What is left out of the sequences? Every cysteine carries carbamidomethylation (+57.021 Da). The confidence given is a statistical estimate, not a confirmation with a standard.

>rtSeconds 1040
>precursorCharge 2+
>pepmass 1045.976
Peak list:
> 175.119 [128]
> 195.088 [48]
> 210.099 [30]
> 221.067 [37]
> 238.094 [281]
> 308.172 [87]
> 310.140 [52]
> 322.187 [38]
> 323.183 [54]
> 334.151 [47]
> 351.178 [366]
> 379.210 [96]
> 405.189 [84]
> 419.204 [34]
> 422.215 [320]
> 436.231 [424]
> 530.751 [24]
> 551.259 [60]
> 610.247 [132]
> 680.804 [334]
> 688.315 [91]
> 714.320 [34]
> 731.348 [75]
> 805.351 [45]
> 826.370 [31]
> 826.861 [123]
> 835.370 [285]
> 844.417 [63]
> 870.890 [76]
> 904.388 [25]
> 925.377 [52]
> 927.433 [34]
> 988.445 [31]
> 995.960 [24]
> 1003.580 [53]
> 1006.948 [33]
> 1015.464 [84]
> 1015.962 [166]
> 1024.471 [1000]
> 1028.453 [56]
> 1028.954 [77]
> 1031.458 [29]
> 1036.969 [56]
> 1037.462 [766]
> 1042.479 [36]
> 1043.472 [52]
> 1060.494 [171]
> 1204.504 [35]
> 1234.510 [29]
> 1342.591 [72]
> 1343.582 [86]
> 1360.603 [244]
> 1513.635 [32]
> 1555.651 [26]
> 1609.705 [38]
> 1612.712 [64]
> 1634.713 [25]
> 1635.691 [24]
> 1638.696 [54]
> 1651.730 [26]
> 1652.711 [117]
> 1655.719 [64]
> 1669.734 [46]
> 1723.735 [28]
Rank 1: [+43.0058]-GHLAPPDGQDSERHDNFR
Estimated probability: 0.85
Lower-ranked matches: other (0.15)
Elemental formula: C86H127N31O31; Monoisotopic mass: 2089.9314 Da; Bonds covered: 12 of 17; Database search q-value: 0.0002; Taxon: Candidatus Nitrospira
Marked peaks: 175.12 (y1 +R), 322.19 (y2 +F), 436.23 (y3 +N), 551.26 (y4 +D), 688.32 (y5 +H), 844.42 (y6 +R), 1060.49 (y8 +SE), 1360.60 (y11 +GQD), 680.80 (y11^2+), 1669.73 (y14 +PPD), 835.37 (y14^2+), 870.89 (y15^2+ +A), 927.43 (y16^2+ +L), 995.96 (y17^2+ +H), 238.09 (b2 +[+43.0058]-GH), 351.18 (b3 +L), 422.22 (b4 +A), 731.35 (b7 +PPD), 1031.46 (b10 +GQD), 1655.72 (b15), 419.20 (y3-NH3), 1042.48 (y8-H2O), 1043.47 (y8-NH3), 1342.59 (y11-H2O), 1343.58 (y11-NH3), 1555.65 (y13-NH3), 1651.73 (y14-H2O), 1652.71 (y14-NH3), 826.37 (y14-H2O^2+), 826.86 (y14-NH3^2+), 1723.74 (y15-NH3), 1638.70 (b15-NH3), 210.10 (a2), 323.18 (a3), 1036.97 (precursor-H2O^2+), 1037.46 (precursor-NH3^2+), 310.14 (internal PPD), 610.25 (internal PPDGQD)

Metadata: Sampled organism(s): Candidatus Nitrospira inopinata. Proteins were subjected to digestion with trypsin. Instrument: Q Exactive HF (fragmentation by HCD).